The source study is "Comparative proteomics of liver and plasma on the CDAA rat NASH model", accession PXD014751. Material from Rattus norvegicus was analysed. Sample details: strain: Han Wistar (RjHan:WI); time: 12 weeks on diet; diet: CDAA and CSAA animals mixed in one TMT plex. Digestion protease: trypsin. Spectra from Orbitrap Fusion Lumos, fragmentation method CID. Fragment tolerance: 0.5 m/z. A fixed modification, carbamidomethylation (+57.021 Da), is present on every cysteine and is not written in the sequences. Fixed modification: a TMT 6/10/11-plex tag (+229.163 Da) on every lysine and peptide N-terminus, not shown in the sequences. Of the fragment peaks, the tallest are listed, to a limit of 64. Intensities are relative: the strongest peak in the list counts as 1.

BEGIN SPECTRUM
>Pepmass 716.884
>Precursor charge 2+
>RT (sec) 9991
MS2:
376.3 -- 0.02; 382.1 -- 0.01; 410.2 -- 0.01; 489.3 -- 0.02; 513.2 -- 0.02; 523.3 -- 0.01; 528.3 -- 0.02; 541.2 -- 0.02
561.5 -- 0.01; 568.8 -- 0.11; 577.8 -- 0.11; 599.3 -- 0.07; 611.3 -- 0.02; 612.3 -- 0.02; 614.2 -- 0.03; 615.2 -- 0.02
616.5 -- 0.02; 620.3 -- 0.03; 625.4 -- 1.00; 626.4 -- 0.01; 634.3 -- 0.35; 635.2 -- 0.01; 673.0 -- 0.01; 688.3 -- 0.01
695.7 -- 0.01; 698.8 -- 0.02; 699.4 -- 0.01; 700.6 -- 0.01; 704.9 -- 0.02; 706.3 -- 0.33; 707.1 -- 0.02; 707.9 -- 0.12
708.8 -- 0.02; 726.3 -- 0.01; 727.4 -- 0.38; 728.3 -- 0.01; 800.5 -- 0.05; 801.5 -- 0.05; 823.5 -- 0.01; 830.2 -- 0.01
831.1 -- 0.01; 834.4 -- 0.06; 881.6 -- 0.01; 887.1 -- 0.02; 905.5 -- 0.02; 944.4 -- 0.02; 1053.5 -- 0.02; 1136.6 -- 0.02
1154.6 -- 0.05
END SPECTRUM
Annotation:
- 528.3: b3
- 599.3: b4
- 706.3: y7
- 707.1: y7 M+1
- 707.9: precursor-H2O++
- 727.4: b5
- 728.3: b5 M+1
- 834.4: y8
- 905.5: y9
- 1053.5: b9
- 1136.6: b10-H2O
- 1154.6: b10
Candidate: AQVAQPGGDTIF
Certainty: firm
Runners-up: none close
Modified residues: only the fixed ones | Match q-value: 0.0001 | Protein match: Adenosine 5'-monophosphoramidase HINT1 (Hint1, P62959) | Species: Rattus norvegicus | Measured neutral mass: 1431.753 Da | Cleavage: one end was not made by the enzyme